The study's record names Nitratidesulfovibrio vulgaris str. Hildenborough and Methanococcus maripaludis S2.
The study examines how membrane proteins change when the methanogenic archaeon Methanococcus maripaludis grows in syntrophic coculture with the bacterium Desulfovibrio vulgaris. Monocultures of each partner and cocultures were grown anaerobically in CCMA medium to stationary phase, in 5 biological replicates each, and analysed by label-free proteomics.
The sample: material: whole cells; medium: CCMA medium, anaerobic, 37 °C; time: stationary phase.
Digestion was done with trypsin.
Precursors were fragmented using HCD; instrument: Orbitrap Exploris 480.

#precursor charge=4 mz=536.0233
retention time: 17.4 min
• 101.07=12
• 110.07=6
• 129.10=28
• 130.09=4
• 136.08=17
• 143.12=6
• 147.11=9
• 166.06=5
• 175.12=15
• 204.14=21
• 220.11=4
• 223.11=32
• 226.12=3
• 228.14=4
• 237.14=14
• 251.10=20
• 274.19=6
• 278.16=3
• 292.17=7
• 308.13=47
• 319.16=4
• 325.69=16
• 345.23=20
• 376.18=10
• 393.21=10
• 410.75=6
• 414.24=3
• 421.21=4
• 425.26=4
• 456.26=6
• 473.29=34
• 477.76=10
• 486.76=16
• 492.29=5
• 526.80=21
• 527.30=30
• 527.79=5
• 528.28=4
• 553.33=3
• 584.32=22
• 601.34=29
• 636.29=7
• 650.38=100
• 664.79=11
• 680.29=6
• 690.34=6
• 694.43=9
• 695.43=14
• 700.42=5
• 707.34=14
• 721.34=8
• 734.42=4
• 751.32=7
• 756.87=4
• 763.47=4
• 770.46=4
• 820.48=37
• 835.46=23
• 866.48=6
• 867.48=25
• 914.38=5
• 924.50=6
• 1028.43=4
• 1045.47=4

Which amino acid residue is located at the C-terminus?
Arginine (R)

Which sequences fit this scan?
DYKGSEAYNKDGIVQQAVR, 99%

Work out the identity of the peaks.
immonium Q: 101.07
immonium Y: 136.08
y1: 175.12
a2: 251.10
y2: 274.19
y3: 345.23
int(KDGI): 414.24
y4-NH3: 456.26
y4: 473.29
y5-NH3: 584.32
y5: 601.34
b11(2+): 636.29
b12(2+): 664.79
b6: 680.29
y6: 700.42
b13(2+): 721.34
b7: 751.32
b8: 914.38
b9: 1028.43

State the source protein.
Delta-aminolevulinic acid dehydratase (hemB, Q72DS3, Nitratidesulfovibrio vulgaris), residues 87 to 105.

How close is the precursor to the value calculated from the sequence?
The calculated m/z is 536.0210, so the error is +4.3 ppm.